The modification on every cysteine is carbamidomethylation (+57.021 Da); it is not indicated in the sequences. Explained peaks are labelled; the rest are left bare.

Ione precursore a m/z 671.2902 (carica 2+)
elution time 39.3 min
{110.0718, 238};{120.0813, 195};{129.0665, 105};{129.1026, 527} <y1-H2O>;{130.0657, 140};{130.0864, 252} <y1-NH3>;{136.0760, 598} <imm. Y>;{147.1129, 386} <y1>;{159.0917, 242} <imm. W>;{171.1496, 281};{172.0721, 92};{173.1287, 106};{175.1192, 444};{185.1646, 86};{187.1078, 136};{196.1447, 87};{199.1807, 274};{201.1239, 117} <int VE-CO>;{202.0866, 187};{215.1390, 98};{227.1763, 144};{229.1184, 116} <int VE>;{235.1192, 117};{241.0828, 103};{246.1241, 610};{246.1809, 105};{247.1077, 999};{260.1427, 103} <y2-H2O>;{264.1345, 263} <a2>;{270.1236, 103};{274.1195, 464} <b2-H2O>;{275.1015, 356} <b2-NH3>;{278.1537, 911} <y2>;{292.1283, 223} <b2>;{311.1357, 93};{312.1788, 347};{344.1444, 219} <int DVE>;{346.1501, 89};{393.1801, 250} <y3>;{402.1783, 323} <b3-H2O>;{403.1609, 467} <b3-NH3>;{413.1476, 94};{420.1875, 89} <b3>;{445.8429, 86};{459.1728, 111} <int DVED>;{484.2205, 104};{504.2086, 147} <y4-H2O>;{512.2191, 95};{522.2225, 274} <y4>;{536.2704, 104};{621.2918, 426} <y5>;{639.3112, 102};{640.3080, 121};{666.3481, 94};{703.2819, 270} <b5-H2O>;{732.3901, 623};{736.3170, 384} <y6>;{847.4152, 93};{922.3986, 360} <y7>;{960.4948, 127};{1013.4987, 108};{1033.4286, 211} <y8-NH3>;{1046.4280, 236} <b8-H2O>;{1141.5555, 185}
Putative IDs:
- QYQWDVEDMK - 90%
Modified residues: none
Precursor mass error: -3.6 ppm
Share of listed intensity explained: 54%
Protein match: Zinc finger and SCAN domain-containing protein 20 (ZSCAN20, P17040)
Location: 311-320
Protein's organism: Homo sapiens
Order taken from the database: Q1-Y2

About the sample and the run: The specimen is from Homo sapiens. The experiment used HCD for fragmentation.